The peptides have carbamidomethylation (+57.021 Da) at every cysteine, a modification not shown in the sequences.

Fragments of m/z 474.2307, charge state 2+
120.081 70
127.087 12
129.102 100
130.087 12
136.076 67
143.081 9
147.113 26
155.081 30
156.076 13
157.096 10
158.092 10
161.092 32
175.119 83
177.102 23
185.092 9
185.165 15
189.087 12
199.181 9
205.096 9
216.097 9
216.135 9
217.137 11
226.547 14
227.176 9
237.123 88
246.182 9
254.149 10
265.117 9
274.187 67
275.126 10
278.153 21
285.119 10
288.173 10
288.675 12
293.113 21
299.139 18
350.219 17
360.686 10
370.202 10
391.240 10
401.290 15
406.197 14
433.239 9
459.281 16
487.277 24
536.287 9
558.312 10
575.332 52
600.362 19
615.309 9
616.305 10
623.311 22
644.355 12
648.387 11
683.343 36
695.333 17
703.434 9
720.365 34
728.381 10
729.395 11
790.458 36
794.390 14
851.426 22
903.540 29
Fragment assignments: y1-18 = 129.10, y1-17 = 130.09, immonium Y = 136.08, y1 = 147.11, a2 = 237.12, b2 = 265.12, y2 = 278.15, y3 = 391.24, y5 = 683.34
Peptide matches:
  TYYEIMK - probable
Formula: C44H66N8O13S
Calculated mass: 946.4470 Da
Precursor error: -0.2 ppm
Matched intensity: 27%
Backbone bonds with an ion: 4 of 6
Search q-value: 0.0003
Organism: Fervidobacterium pennivorans
Precursor neutral mass: 946.447 Da
Stretches of unproven order: T1-Y2, Y3-E4
Probably mixed in: LVHHLVPSFDVR/3 at m/z 473.60, with y1 = 175.12, y2 = 274.19, b3 = 350.22, b4 = 487.28, b5 = 600.36, y5 = 623.31, y6 = 720.37

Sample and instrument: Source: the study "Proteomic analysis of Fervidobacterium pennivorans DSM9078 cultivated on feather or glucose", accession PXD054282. Sample: Fervidobacterium pennivorans DSM 9078. Recorded for this sample: strain: DSM 9078; genome: CP003260. Enzymatic digestion was performed using trypsin. MS used: Orbitrap Exploris 480.